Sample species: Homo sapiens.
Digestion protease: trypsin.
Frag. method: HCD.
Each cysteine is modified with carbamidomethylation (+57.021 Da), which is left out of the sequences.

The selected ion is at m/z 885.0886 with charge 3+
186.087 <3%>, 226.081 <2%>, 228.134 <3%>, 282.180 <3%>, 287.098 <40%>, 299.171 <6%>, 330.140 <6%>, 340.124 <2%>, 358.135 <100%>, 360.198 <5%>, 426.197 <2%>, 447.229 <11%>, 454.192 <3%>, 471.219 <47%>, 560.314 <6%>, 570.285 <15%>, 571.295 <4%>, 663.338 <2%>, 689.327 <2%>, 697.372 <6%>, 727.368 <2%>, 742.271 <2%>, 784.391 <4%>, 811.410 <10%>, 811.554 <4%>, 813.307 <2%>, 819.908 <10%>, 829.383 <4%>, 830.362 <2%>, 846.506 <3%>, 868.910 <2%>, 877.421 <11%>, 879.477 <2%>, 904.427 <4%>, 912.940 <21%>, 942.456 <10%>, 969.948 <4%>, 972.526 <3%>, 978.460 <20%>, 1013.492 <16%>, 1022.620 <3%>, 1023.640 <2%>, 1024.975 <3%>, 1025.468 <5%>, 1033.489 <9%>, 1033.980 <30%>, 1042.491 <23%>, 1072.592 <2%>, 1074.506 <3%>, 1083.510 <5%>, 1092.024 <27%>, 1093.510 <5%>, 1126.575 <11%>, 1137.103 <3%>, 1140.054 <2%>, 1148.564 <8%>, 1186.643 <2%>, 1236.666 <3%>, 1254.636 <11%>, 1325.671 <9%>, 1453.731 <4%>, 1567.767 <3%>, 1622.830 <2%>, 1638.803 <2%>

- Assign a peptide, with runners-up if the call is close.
  1. (+43.01)-ENALVQMADANQAQLAMNHLSGQR (very strong, 99%)

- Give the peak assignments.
  186.09 = internal NA | 228.13 = internal VQ | 287.10 = b2 | 299.17 = internal NAL | 330.14 = a3 | 340.12 = b3-H2O | 358.14 = b3 | 360.20 = y3 | 447.23 = y4 | 454.19 = b4-NH3 | 471.22 = b4 | 560.31 = y5 | 570.29 = b5 | 663.34 = y12++ | 697.37 = y6 | 727.37 = y13++ | 784.39 = y14++ | 811.41 = y7 | 819.91 = y15++ | 829.38 = b7 | 868.91 = y16-NH3++ | 877.42 = y16++ | 904.43 = y17-NH3++ | 912.94 = y17++ | 942.46 = y8 | 969.95 = y18-NH3++ | 978.46 = y18++ | 1013.49 = y9 | 1033.49 = y19-H2O++ | 1033.98 = y19-NH3++ | 1042.49 = y19++ | 1083.51 = y20-NH3++ | 1092.02 = y20++ | 1126.58 = y10 | 1140.05 = y21-NH3++ | 1148.56 = y21++ | 1254.64 = y11 | 1325.67 = y12 | 1453.73 = y13 | 1567.77 = y14 | 1638.80 = y15

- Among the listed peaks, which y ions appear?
  y3, y4, y5, y6, y7, y8, y9, y10, y11, y12, y13, y14, y15, y16, y17, y18, y19, y20 and y21.